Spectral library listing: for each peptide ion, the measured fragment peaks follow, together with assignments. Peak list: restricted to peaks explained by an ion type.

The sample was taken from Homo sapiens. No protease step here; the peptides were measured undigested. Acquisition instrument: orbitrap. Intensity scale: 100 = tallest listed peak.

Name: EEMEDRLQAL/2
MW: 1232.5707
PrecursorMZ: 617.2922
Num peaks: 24
132.10 49 y(1)
203.14 21 y(2)
231.10 75 a(2)
241.08 37 b(2)-H2O
242.15 10 int(LQ)
259.09 37 b(2)
261.09 10 int(EM)
372.12 9 b(3)-H2O
513.28 13 int(DRLQ)
600.38 16 y(5)
715.41 42 y(6)
772.29 41 b(6)-H2O
790.30 13 b(6)
826.44 9 y(7)-H2O
827.43 10 y(7)-NH3
844.45 70 y(7)
885.38 16 b(7)-H2O
975.49 100 y(8)
1003.45 10 a(8)
1013.44 30 b(8)-H2O
1031.45 10 b(8)
1084.47 9 b(9)-H2O
1086.53 10 y(9)-H2O
1104.54 8 y(9)
How sure: 99%

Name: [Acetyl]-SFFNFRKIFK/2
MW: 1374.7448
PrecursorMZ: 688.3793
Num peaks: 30
120.08 100 Imm-F
129.10 24 y(1)-H2O
130.09 11 y(1)-NH3
147.11 14 y(1)
234.12 2 int(FN-CO)
259.11 18 b(2)-H2O
262.12 5 int(FN)
267.15 5 int(FF-CO)
276.17 2 y(2)-H2O
277.12 4 b(2)
294.18 14 y(2)
295.14 2 int(FF)
409.19 3 int(FFN)
418.22 2 int(NFR)
424.19 3 b(3)
546.31 5 int(NFRK)
550.32 2 y(8)²⁺
691.46 3 y(5)
838.53 7 y(6)
841.40 4 b(6)
935.55 4 y(7)-NH3
952.57 19 y(7)
969.49 24 b(7)
1054.58 20 a(8)
1064.57 4 b(8)-H2O
1082.58 7 b(8)
1099.64 21 y(8)
1201.65 12 a(9)
1229.64 2 b(9)
1246.70 2 y(9)
How sure: 99%

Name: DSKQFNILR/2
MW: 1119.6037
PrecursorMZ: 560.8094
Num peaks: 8
120.08 100 Imm-F
175.12 48 y(1)
288.20 8 y(2)
515.33 16 y(4)
662.40 71 y(5)
773.43 14 y(6)-NH3
790.46 75 y(6)
918.55 14 y(7)
How sure: 99%

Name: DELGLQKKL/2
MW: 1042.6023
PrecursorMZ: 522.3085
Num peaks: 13
217.08 100 a(2)
245.08 78 b(2)
260.20 18 y(2)
299.17 18 int(GLQ)
343.73 11 y(6)²⁺
388.29 18 y(3)
400.27 10 y(7)²⁺
415.18 7 b(4)
498.34 6 y(4)-H2O
499.32 9 y(4)-NH3
516.35 9 y(4)
686.45 54 y(6)
799.54 15 y(7)
How sure: 99%

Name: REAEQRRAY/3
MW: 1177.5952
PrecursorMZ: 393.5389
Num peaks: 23
112.09 7 Imm-R-NH3
136.08 39 Imm-Y
182.08 12 y(1)
268.14 4 b(2)-H2O
269.12 4 b(2)-NH3
286.15 17 b(2)
329.19 9 a(3)
340.16 3 b(3)-NH3
357.19 20 b(3)
458.24 19 a(4)
469.20 5 b(4)-NH3
486.23 30 b(4)
548.29 6 y(4)-NH3
676.35 7 y(5)-NH3
693.38 44 y(5)
805.39 3 y(6)-NH3
876.44 3 y(7)-NH3
893.46 12 y(7)
909.47 12 b(7)-NH3
1004.50 5 y(8)-H2O
1005.47 4 y(8)-NH3
1022.50 26 y(8)
1178.60 100 prec
How sure: 99%